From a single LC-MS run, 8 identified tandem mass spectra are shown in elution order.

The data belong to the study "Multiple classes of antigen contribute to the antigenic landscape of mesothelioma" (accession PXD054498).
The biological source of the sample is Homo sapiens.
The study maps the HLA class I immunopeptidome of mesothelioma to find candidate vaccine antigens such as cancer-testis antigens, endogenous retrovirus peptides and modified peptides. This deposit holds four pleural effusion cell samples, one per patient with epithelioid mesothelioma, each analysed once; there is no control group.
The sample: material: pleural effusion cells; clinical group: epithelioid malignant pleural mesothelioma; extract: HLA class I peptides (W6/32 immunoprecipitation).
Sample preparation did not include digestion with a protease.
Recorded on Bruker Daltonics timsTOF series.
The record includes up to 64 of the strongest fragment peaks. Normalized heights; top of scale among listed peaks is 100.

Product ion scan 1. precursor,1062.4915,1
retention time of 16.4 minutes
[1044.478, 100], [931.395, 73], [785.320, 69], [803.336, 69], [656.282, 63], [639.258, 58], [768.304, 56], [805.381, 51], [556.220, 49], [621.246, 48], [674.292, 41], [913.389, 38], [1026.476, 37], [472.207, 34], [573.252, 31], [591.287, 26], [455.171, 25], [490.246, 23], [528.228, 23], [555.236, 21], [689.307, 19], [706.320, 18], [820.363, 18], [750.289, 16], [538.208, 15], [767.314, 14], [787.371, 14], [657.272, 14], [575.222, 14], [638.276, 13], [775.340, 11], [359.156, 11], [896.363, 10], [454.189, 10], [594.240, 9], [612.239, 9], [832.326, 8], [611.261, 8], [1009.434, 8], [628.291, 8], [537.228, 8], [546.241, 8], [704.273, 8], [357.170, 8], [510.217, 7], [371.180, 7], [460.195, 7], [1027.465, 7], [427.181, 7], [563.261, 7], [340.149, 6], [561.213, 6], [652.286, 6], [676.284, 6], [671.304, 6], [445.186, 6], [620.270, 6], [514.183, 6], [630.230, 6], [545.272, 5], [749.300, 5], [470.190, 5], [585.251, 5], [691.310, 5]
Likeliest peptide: QEVDTTEQL
ID confidence: 99%
Close rivals: -
Mass error: -3.3 ppm; Bond coverage: 7 of 8; Residues the ladder does not order: Q1-E2
Assignments:
- precursor-H2O, 1044.48
- b(8), 931.40
- b(7)-H2O, 785.32
- b(7), 803.34
- b(6)-H2O, 656.28
- y(7), 805.38
- b(5)-NH3, 556.22
- b(6), 674.29
- b(8)-H2O, 913.39
- b(4), 472.21
- b(5), 573.25
- y(5), 591.29
- b(4)-NH3, 455.17
- y(4), 490.25
- b(5)-H2O, 555.24
- y(6)-NH3, 689.31
- y(6), 706.32
- y(7)-H2O, 787.37
- b(6)-NH3, 657.27
- a(7), 775.34
- internal TEQ, 359.16
- b(4)-H2O, 454.19
- b(3), 357.17
- internal TTEQ, 460.20
- internal EVDT, 445.19

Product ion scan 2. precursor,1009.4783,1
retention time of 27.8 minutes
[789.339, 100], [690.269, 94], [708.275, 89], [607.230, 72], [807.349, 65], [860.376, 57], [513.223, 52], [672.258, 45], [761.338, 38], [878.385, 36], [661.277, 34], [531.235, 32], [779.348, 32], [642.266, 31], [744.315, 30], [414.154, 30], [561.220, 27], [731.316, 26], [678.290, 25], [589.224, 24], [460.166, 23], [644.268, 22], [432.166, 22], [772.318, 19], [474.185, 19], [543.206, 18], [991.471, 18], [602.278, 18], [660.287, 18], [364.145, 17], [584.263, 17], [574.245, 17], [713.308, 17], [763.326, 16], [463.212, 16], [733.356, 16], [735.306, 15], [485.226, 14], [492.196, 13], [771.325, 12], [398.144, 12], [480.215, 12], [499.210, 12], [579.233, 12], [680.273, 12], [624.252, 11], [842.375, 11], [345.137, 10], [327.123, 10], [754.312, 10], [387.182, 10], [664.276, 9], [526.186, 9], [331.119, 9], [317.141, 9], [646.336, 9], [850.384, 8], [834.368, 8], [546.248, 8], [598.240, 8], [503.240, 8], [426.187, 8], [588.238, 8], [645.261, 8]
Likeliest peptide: FESQDTVAL
ID confidence: 99%
Close rivals: -
Mass error: -5.3 ppm; Bond coverage: 7 of 8; Residues the ladder does not order: F1-E2
Assignments:
- b(7)-H2O, 789.34
- b(6)-H2O, 690.27
- b(6), 708.28
- b(5), 607.23
- b(7), 807.35
- b(8)-H2O, 860.38
- b(8), 878.39
- a(7), 779.35
- b(5)-H2O, 589.22
- internal ESQD, 460.17
- internal SQDT, 432.17
- b(4)-H2O, 474.19
- precursor-H2O, 991.47
- b(3), 364.15
- y(7), 733.36
- b(4), 492.20
- a(5), 579.23
- a(6), 680.27
- internal ESQ, 345.14
- internal ESQ-H2O, 327.12
- internal DTVA, 387.18
- internal SQD, 331.12
- y(6), 646.34
- a(8), 850.38

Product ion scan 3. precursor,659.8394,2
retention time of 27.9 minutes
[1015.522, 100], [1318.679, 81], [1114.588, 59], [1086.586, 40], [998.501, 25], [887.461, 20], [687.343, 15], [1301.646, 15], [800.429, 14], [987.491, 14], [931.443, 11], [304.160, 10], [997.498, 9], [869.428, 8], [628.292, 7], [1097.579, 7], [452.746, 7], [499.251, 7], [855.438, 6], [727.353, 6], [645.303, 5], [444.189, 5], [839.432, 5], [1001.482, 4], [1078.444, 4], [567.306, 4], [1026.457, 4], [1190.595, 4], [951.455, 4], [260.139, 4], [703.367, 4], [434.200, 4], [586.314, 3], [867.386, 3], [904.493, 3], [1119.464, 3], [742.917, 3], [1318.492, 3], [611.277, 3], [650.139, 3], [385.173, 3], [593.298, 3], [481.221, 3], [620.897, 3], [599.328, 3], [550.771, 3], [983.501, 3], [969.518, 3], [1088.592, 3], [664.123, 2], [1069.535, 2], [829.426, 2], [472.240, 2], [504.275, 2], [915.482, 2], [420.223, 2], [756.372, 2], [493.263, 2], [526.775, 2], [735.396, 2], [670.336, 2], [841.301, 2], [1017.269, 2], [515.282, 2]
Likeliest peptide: KMKPSDLSQVW
ID confidence: 99%
Close rivals: -
Mass error: -8.2 ppm; Bond coverage: 8 of 10; Residues the ladder does not order: P4-D6
Assignments:
- b(9), 1015.52
- precursor, 1318.68
- b(10), 1114.59
- a(10), 1086.59
- b(9)-NH3, 998.50
- b(8), 887.46
- b(6), 687.34
- b(7), 800.43
- y(8), 931.44
- y(2), 304.16
- b(9)-H2O, 997.50
- internal PSDLSQ, 628.29
- b(10)-NH3, 1097.58
- b(9)-H2O^2, 499.25
- y(10), 1190.60
- b(2), 260.14

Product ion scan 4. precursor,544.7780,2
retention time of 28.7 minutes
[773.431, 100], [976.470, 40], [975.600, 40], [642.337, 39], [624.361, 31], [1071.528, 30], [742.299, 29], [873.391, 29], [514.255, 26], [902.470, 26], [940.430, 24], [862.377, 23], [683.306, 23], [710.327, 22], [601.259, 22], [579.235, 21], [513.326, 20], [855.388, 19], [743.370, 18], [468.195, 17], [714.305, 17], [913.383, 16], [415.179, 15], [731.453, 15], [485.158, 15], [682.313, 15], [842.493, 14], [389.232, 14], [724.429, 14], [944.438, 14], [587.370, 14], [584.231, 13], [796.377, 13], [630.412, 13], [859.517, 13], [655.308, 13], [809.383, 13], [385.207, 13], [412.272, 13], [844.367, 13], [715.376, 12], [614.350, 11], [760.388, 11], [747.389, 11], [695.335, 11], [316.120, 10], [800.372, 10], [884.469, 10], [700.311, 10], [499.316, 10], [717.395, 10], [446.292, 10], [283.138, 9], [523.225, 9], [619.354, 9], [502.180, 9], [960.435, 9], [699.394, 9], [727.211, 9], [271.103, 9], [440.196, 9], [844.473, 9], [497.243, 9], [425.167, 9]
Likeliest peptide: WEGEVVKEL
ID confidence: 99%
Close rivals: -
Mass error: -12.4 ppm; Bond coverage: 5 of 8; Residues the ladder does not order: G3-E4, K7-L9
Assignments:
- y(7), 773.43
- y(8), 902.47
- b(8)-NH3, 940.43
- b(5), 601.26
- internal EGEV, 415.18
- b(6)-H2O, 682.31
- y(3), 389.23
- y(5), 587.37
- internal GEVV, 385.21
- b(2), 316.12
- y(8)-H2O, 884.47
- b(6), 700.31
- b(4), 502.18
- y(6)-NH3, 699.39
Apparently also in the isolation window: VEQTAIKVSL, charge 2, m/z 544.32; its peaks: y(4) 446.29, y(6) 630.41, b(6) 642.34, y(7) 731.45, y(8) 859.52

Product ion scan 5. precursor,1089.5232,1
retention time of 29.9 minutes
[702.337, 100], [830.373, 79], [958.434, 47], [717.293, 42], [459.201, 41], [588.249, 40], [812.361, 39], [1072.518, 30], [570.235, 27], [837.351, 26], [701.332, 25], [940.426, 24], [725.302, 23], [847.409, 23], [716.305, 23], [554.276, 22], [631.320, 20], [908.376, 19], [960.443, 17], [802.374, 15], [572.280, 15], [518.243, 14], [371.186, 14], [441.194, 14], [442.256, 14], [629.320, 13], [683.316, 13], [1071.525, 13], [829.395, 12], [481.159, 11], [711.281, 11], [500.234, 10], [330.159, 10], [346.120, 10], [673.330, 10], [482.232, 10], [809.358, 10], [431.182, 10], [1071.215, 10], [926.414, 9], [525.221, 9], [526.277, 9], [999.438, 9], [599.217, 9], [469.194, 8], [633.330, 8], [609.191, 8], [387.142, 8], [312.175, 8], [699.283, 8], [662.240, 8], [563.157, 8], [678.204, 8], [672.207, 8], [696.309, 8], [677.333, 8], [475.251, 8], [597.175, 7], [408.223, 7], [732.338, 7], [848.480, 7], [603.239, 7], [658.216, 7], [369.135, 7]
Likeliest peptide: LESELEEQL
ID confidence: 98%
Close rivals: -
Mass error: -7.2 ppm; Bond coverage: 7 of 8; Residues the ladder does not order: L1-E2
Assignments:
- b(7), 830.37
- b(8), 958.43
- b(4), 459.20
- b(7)-H2O, 812.36
- precursor-NH3, 1072.52
- b(6), 701.33
- b(8)-H2O, 940.43
- y(7), 847.41
- b(5)-H2O, 554.28
- y(5), 631.32
- a(7), 802.37
- b(5), 572.28
- y(4), 518.24
- y(3)-H2O, 371.19
- b(4)-H2O, 441.19
- b(6)-H2O, 683.32
- precursor-H2O, 1071.53
- y(7)-H2O, 829.40
- y(4)-H2O, 500.23
- b(3), 330.16
- internal ESE, 346.12
- a(6), 673.33

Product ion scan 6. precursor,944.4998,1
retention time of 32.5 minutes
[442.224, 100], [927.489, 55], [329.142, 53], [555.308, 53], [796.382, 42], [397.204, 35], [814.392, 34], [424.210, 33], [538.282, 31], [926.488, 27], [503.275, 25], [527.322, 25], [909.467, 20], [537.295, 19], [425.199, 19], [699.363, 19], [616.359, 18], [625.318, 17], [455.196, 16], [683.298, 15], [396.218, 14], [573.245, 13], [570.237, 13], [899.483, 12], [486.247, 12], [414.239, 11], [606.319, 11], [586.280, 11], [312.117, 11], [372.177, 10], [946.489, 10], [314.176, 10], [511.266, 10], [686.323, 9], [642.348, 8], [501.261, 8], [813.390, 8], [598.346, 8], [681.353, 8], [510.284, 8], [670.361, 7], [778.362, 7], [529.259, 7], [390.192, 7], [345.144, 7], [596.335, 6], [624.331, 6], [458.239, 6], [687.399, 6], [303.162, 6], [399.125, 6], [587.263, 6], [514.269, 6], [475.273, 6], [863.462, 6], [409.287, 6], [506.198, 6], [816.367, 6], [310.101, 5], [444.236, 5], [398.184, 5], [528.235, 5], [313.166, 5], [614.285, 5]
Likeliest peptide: QEALISGNL
ID confidence: 99%
Close rivals: -
Mass error: -5.2 ppm; Bond coverage: 7 of 8; Residues the ladder does not order: Q1-E2
Assignments:
- b(4), 442.22
- b(3), 329.14
- b(5), 555.31
- b(8)-NH3, 796.38
- b(4)-H2O, 424.21
- b(5)-NH3, 538.28
- precursor-H2O, 926.49
- y(5), 503.28
- b(5)-H2O, 537.30
- b(4)-NH3, 425.20
- b(7), 699.36
- y(6), 616.36
- b(6)-NH3, 625.32
- y(5)-NH3, 486.25
- y(4)-H2O, 372.18
- b(6), 642.35
- b(8), 813.39
- y(6)-H2O, 598.35
- b(7)-H2O, 681.35
- y(7)-NH3, 670.36
- y(4), 390.19
- b(6)-H2O, 624.33
- y(7), 687.40
- y(3), 303.16

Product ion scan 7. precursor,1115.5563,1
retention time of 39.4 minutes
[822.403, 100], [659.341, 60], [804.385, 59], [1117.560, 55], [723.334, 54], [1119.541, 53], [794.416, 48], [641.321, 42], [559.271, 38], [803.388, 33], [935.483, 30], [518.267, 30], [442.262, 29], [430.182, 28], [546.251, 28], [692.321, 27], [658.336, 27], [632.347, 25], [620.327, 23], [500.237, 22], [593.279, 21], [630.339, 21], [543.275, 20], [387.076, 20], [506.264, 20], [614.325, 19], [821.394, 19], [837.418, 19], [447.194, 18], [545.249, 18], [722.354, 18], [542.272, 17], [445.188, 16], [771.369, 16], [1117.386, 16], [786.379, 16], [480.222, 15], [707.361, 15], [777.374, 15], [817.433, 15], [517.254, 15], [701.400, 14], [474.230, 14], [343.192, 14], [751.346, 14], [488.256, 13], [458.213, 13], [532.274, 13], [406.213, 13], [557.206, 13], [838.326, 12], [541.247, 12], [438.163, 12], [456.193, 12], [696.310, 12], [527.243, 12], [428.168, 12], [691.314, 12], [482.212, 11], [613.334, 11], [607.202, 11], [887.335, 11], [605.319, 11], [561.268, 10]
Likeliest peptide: VTDTGALYLY
ID confidence: 90%
Close rivals: -
Mass error: -5.0 ppm; Bond coverage: 3 of 9; Residues the ladder does not order: V1-A6, L9-Y10
Assignments:
- b(8)-H2O, 803.39
- b(7), 658.34
- a(7), 630.34
- b(8), 821.39
- b(6), 545.25
- a(6), 517.25
- y(3), 458.21
- b(5)-H2O, 456.19
- b(6)-H2O, 527.24

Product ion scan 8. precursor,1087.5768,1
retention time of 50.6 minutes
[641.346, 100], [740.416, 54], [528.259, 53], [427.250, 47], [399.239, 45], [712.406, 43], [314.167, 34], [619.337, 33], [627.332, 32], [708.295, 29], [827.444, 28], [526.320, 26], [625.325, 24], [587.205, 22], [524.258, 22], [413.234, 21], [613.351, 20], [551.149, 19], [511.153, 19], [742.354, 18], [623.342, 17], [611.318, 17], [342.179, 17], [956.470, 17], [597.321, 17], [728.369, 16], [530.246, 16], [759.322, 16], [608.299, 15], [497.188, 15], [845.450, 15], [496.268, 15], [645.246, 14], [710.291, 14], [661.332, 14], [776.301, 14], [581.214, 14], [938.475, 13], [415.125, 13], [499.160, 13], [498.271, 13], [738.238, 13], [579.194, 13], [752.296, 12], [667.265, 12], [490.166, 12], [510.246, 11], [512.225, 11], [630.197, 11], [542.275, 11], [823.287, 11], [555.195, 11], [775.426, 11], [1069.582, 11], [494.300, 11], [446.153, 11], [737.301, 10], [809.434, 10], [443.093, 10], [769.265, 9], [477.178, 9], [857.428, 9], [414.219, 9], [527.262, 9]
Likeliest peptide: IEALVDVSEL
ID confidence: 99%
Close rivals: -
Mass error: -10.4 ppm; Bond coverage: 8 of 9; Residues the ladder does not order: I1-E2
Assignments:
- b(6), 641.35
- b(7), 740.42
- b(4), 427.25
- a(7), 712.41
- b(3), 314.17
- b(8), 827.44
- b(5), 526.32
- internal EALV, 413.23
- a(6), 613.35
- b(6)-H2O, 623.34
- b(9), 956.47
- y(8), 845.45
- y(6), 661.33
- b(9)-H2O, 938.48
- precursor-H2O, 1069.58
- b(8)-H2O, 809.43